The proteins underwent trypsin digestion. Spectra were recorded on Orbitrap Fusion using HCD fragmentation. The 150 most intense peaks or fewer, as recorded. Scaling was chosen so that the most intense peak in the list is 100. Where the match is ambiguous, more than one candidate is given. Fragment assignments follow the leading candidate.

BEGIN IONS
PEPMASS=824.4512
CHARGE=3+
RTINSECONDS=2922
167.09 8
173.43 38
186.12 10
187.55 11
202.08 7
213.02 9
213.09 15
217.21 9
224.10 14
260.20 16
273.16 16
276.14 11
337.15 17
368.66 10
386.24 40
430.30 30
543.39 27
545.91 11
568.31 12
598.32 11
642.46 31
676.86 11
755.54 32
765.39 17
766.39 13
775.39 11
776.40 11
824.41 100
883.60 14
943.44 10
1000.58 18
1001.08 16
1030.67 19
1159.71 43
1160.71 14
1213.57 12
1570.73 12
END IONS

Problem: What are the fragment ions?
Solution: y2 = 260.20 | y4 = 430.30 | y5 = 543.39 | y6 = 642.46 | y7 = 755.54 | y8 = 883.60 | y9 = 1030.67 | y10 = 1159.71 | b3 = 273.16 | b4 = 386.24 | b6 = 598.32 | b12 = 1213.57 | b15-H2O = 1570.73 | int(GK) = 186.12 | int(PD) = 213.09 | int(FQ) = 276.14 | y10 M+1 = 1160.71

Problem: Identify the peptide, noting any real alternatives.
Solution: SGKIPDPTSTDNVEFQLVLGLIK [near certain]

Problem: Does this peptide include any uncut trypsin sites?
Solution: Yes: after K3 (1 in all).